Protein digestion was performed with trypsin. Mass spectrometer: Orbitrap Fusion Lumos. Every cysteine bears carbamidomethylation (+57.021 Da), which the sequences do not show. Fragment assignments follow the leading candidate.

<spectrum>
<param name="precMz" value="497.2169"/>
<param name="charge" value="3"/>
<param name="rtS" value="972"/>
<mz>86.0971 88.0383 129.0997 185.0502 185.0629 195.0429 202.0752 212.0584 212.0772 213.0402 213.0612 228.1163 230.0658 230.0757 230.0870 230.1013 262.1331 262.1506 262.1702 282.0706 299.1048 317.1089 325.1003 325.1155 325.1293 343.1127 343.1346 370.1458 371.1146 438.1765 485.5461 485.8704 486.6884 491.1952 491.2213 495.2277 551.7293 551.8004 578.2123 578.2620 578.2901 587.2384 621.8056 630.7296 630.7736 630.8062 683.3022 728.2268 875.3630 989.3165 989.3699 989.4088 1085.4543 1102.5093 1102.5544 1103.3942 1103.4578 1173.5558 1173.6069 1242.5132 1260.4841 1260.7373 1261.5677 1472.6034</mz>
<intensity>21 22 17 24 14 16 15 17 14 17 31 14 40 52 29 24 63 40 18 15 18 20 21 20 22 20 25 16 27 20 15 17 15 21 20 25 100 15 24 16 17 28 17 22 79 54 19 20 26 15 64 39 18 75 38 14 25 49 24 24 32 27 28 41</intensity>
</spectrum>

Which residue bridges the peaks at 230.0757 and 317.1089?
Difference 87.0332, in line with serine (S) (residue mass 87.0320).

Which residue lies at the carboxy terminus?
That is lysine (K).

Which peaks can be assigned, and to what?
y2 +DK 262.1331; y4 +ND 491.2213; y5 +S 578.2620; y7 +CH 875.3630; y7 2+ 438.1765; y8 +N 989.3699; y9 2+ +L 551.7293; y10 2+ +A 587.2384; y11 +S 1260.4841; y11 2+ 630.7736; b2 +DN 230.0757; b3 +S 317.1089; y1-H2O 129.0997; y8-NH3 2+ 486.6884; y9-NH3 1085.4543; y11-H2O 1242.5132; b2-H2O 212.0584; b3-H2O 299.1048; b4-H2O 370.1458; b4-NH3 371.1146; a1 88.0383; a2 202.0752; p-H2O 3+ 491.1952; imm L/I 86.0971

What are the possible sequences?
DNSALNCHSNDDK, 99%